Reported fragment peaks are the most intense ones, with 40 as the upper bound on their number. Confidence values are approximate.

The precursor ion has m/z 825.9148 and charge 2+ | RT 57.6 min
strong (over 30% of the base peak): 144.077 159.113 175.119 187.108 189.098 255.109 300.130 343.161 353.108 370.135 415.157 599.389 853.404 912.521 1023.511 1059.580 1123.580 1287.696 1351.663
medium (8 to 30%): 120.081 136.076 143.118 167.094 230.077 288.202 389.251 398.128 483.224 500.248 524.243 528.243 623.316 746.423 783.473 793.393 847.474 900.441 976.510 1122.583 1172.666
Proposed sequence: SVLGD[Carbamidomethyl]VGITEVFSDR (confidence 40%)
Neutral mass: 1649.815 Da
Interpreted peaks:
- 120.081: imm(F)
- 159.113: a2
- 175.119: y1
- 187.108: b2
- 343.161: LGD[Carbamidomethyl] internal
- 524.243: y4
- 623.316: y5
- 853.404: y7
- 1023.511: y9
- 1122.583: y10

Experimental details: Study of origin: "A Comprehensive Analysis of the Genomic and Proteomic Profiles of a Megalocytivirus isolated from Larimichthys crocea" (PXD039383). Species of origin: Megalocytivirus sp. Genome sequencing and label-free proteomics of a megalocytivirus strain isolated from large yellow croaker, aimed at cataloguing the viral proteins. One run analyses the supernatant of virus-infected MFF-1 cells and one analyses sucrose-gradient purified virions. Conditions of this sample: strain: FD201807; material: purified virions; genome: OQ475017. Peptides were generated by digestion with trypsin. Fragment spectra were generated by HCD and measured on Q Exactive HF.